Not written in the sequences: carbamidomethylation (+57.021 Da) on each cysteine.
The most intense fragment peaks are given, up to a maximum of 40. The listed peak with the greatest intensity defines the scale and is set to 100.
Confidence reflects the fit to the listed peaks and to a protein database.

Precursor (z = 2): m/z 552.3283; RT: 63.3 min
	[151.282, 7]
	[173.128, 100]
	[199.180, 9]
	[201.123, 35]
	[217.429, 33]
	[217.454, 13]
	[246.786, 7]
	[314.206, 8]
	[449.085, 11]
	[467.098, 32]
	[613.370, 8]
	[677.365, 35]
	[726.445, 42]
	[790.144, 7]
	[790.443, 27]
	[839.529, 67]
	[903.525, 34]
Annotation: y5 = 677.365, y6 +L = 790.443, y7 +I = 903.525, b2 +TV = 201.123, b3 +I = 314.206, y6-CH4SO = 726.445, y7-CH4SO = 839.529, a2 = 173.128
Proposed peptides: {"TVILM[+15.9949]ELIR": "highly likely, 90%"}
Modifications: oxidation on M5
Precursor mass error: +0.0 ppm
Intensity explained: 73%
Cleavages seen: 3 of 8
Organism: Thermodesulfobium acidiphilum
Observed mass: 1102.642 Da

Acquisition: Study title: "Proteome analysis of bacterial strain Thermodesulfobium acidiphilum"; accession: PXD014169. Sample from Thermodesulfobium acidiphilum. Conditions of this sample: run type: fraction series; strain: 3127-1; material: cells; extract: tryptic peptides, SCX fractionated. The peptides result from digestion with trypsin. Spectra were recorded on Q Exactive using HCD fragmentation.